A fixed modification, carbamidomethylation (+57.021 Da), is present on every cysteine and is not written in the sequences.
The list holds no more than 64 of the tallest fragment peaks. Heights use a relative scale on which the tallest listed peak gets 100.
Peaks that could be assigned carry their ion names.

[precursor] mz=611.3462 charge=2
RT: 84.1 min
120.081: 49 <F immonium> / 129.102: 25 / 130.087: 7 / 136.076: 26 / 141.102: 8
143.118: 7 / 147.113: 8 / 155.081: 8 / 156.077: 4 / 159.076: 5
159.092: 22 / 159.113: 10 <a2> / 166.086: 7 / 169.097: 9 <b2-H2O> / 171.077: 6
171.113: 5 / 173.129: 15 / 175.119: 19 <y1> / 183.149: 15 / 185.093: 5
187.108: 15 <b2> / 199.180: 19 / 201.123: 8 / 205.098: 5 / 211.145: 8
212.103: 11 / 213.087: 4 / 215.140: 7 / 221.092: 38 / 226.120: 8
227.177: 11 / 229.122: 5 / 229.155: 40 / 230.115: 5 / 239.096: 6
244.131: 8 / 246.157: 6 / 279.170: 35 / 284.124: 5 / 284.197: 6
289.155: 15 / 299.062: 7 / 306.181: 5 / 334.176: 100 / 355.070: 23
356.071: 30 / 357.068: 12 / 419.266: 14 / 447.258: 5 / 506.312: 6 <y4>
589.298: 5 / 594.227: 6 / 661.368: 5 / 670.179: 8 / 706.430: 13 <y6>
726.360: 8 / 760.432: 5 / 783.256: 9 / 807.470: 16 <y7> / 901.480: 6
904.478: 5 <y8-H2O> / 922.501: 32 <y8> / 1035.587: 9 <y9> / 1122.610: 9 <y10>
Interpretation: VSIDTSLAFIR (99%)
Mods: none
Bond coverage: 7 of 10
From protein: Phosphate metabolism transcription protein (VTC2, A0ABP0AW94)

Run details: Taxonomy: Sporothrix sp. The digesting enzyme was trypsin. The fragmentation method was HCD, and the measurements were made on Orbitrap Exploris 480.